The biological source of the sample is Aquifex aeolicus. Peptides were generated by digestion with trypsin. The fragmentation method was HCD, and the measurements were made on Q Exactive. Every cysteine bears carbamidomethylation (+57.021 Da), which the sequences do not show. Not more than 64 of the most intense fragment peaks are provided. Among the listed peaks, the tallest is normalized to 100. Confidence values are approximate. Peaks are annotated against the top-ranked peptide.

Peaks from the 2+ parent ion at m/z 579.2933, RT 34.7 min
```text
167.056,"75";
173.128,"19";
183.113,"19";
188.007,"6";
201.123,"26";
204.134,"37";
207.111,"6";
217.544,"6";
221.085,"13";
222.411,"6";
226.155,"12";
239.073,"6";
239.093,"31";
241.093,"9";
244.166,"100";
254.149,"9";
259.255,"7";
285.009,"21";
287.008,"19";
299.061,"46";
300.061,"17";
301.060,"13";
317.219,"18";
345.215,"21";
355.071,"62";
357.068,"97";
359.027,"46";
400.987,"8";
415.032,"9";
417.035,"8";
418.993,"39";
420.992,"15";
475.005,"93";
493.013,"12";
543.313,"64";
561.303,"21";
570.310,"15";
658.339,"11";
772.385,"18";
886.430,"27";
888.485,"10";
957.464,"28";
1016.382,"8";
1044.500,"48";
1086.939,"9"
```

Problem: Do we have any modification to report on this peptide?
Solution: No modification to report.

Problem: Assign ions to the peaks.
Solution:
mz,ion
204.13,y2 +GK
317.22,y3 +I
543.31,y5 +PE
658.34,y6 +D
772.39,y7 +N
886.43,y8 +N
957.46,y9 +A
1044.50,y10 +S
201.12,b2 +IS
183.11,b2-H2O
254.15,b3-H2O
173.13,a2
244.17,a3

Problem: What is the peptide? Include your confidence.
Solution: ISANNDPEIGK
Est. probability: 0.99
Runners-up: none

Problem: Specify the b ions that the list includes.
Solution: b2.

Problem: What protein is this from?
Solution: Chaperonin GroEL (groEL, O67943), residues 150 to 160.